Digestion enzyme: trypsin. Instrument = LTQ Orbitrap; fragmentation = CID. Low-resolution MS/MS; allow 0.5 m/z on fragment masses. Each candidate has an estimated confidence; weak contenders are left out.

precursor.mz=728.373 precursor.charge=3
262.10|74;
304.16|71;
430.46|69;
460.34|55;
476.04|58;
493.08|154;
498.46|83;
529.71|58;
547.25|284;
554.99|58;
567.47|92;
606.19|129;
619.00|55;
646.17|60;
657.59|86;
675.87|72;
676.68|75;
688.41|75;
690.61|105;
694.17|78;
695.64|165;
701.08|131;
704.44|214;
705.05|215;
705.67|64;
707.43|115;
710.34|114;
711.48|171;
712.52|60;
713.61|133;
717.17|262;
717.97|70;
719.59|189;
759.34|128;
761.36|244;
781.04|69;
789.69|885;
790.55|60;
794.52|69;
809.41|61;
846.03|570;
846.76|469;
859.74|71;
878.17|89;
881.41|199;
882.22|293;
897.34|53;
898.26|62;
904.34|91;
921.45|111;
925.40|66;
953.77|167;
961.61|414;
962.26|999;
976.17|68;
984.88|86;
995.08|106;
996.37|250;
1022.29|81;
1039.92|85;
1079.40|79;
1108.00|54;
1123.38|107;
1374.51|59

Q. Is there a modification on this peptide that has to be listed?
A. Yes, record oxidation on M2 and carbamidomethylation on C3.

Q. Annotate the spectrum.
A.
* 262.10 = b(2)
* 430.46 = y(4)
* 476.04 = b(4)-17
* 493.08 = b(4)
* 498.46 = y(9)^2+
* 567.47 = y(5)
* 606.19 = b(5)
* 619.00 = y(11)^2+
* 646.17 = b(6)-17
* 675.87 = y(12)^2+
* 690.61 = y(19)^3+
* 704.44 = y(13)^2+
* 759.34 = b(7)-17
* 761.36 = y(14)^2+
* 789.69 = y(15)^2+
* 809.41 = y(7)
* 846.03 = y(16)^2+
* 881.41 = y(17)^2+
* 921.45 = y(8)-17
* 961.61 = y(18)^2+
* 1123.38 = y(10)
* 1374.51 = b(13)

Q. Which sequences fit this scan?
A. NM[+15.9949]C[+57.0215]ALGLGNIQGEEIHLLGK
Confidence in the match: very high, 99%

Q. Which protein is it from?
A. Phosphopentomutase (deoB, A0A136WBJ8, Anaerotignum neopropionicum), residues 45 to 64.